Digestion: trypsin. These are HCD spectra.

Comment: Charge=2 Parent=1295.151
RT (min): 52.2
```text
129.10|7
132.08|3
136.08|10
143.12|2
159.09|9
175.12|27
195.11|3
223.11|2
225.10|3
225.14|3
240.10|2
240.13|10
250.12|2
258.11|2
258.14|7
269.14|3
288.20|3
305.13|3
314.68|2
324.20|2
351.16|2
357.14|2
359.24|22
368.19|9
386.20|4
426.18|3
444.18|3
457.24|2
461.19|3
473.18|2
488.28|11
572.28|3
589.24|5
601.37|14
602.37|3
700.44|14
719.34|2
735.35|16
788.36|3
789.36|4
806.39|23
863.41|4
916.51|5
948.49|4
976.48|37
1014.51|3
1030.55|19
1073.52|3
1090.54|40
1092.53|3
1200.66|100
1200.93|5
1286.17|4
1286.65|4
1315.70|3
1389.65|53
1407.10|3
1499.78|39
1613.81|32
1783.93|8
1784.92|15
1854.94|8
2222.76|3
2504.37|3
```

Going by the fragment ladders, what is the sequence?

The neutral mass is 2588.287 Da for the 2+ precursor at m/z 1295.151.

y series read C-terminus first; origin at water plus a proton (19.018):
y1 175.12: +156.10 = R
y2 288.20: +113.08 = L/I
y3 359.24: +71.04 = A
y4 488.28: +129.04 = E
y5 601.37: +113.09 = L/I
y6 700.44: +99.07 = V
y8 916.51: +216.07 = perhaps D + T, or E + S (order unknown)
y9 1030.55: +114.04 = N
y11 1200.66: +170.11 = perhaps A + V, or G + L/I (order unknown)
y12 1315.70: +115.04 = D
y14 1499.78: +184.08 = perhaps P + S (order unknown)
y15 1613.81: +114.03 = N
y17 1783.93: +170.12 = perhaps A + V, or G + L/I (order unknown)
Intact peptide (MH+) less the final y ion: 805.36 = residues not identified by this step

In the b series, reading runs from the N-terminus and begins at a proton (1.007):
b2 258.14: +257.13 = perhaps A + W, or E + K, or R + T (order unknown)
b3 386.20: +128.06 = Q
b4 572.28: +186.08 = W
b5 735.35: +163.07 = Y
b6 806.39: +71.04 = A
b7 863.41: +57.02 = G
b8 976.48: +113.07 = L/I
b9 1090.54: +114.06 = N
b? 1389.65: +299.11 = residues not identified by this step

Reading, N- to C-terminus: [gap 257.13]QWYAGLN[gap 184.08]D[gap 170.11]N[gap 216.07]VLEALR (unresolved stretches are given as masses). I and L are not distinguished.

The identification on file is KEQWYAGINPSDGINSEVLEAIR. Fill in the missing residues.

257.13: KE, 257.138 by calculation
184.08: PS, 184.085 by calculation
170.11: GI, 170.106 by calculation
216.07: SE, 216.075 by calculation
Peptide mass: 2588.287 Da (calculated).

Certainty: almost certain
Peaks accounted for:
1200.66: y(11)
1389.65: b(12)
1090.54: b(9)
1499.78: y(14)
976.48: b(8)
1613.81: y(15)
175.12: y(1)
806.39: b(6)
359.24: y(3)
1030.55: y(9)
735.35: b(5)
1784.92: y(17) iso1
700.44: y(6)
601.37: y(5)
488.28: y(4)
136.08: Y immonium
240.13: b(2)-H2O
159.09: W immonium
368.19: b(3)-H2O
1854.94: y(18)
1783.93: y(17)
258.14: b(2)
916.51: y(8)
948.49: a(8)
863.41: b(7)
1286.65: p-NH3++
1286.17: p-H2O++
789.36: b(6)-NH3
386.20: b(3)
1315.70: y(12)
1073.52: b(9)-NH3
288.20: y(2)
572.28: b(4)
788.36: b(6)-H2O
240.10: int. EQ-H2O
258.11: int. EQ
357.14: int. PSDG